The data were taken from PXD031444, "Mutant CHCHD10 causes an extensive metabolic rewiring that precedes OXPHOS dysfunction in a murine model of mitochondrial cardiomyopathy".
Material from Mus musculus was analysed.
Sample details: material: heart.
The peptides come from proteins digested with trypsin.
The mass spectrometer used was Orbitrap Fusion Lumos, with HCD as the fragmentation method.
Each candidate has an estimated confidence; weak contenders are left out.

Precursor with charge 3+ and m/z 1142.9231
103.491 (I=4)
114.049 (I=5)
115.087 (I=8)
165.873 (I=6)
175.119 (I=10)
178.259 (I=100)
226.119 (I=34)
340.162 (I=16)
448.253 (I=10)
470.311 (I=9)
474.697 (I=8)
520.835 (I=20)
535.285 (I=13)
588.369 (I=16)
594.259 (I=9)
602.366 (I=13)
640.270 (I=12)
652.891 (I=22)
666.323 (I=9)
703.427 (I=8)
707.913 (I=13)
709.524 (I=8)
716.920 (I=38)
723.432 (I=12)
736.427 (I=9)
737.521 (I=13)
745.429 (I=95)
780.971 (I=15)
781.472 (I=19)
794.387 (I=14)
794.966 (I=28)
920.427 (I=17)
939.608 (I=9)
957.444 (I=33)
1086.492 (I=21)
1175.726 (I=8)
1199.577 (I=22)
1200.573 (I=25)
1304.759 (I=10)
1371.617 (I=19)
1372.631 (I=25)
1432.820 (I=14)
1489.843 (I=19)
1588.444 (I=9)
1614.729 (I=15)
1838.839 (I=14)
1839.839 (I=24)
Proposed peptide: [+304.2071]-K[+304.2071]TTTYTQGVPQNQGDLEYQMSTTAR
Confidence: 99%
Modified residues: a TMTpro tag on the N-terminus and a TMTpro tag on K1; Elemental formula: C134[13C]14H238N36[15N]4O50S; Calculated monoisotopic mass: 3425.7382 Da; Error: +2.7 ppm; Share of listed intensity explained: 69%; Backbone bonds with an ion: 17 of 24; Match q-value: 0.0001; Protein: Junction plakoglobin (Jup, Q02257); Position in protein: 57-81; Observed mass: 3425.747 Da; Order not fixed by the main ion series: P10-Q13, G14-D15, T22-A24
What each peak is: {"y1": 175.119, "int(PQ)": 226.119, "int(PQN)": 340.162, "y4": 448.253, "b3^2": 470.311, "b4^2": 520.835, "y5": 535.285, "b5^2": 602.366, "int(PQNQGD)": 640.270, "b6^2": 652.891, "y6": 666.323, "b7-H2O^2": 707.913, "a1": 709.524, "b7^2": 716.920, "b8-H2O^2": 736.427, "b1": 737.521, "b8^2": 745.429, "y7": 794.387, "b9^2": 794.966, "b3": 939.608, "y8": 957.444, "y9": 1086.492, "y10": 1199.577, "y10 isotope": 1200.573, "y12": 1371.617, "y12 isotope": 1372.631, "b7": 1432.820, "b8": 1489.843, "y16": 1838.839, "y16 isotope": 1839.839}